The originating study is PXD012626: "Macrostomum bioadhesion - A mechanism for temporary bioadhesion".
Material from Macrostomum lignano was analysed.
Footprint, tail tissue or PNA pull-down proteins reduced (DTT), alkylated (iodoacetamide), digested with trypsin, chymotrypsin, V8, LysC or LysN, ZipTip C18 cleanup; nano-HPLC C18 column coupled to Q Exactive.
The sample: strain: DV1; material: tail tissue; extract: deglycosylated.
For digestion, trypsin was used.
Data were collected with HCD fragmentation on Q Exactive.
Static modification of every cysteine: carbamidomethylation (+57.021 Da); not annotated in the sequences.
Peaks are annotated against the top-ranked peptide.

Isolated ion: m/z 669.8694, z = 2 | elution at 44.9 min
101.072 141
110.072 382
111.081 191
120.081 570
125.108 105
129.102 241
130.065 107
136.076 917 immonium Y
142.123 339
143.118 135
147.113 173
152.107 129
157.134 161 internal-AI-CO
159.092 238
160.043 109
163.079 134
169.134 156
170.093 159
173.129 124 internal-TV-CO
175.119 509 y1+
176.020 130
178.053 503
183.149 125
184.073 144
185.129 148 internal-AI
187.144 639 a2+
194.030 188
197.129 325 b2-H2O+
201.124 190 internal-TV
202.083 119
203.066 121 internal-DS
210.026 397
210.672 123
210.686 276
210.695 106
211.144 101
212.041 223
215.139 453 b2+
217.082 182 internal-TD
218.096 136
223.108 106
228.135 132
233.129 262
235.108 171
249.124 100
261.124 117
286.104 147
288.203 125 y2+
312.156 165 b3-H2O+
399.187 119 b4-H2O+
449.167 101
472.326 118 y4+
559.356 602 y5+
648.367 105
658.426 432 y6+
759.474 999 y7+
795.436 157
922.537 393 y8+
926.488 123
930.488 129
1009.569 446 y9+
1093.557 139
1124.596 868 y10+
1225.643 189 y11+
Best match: LTDSYTVSAILR [99%]
Molecular formula: C59H99N15O20 | Calculated mass: 1337.7191 Da | Error: +3.9 ppm | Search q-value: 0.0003 | Precursor neutral mass: 1337.724 Da | Order taken from the database: A9-I10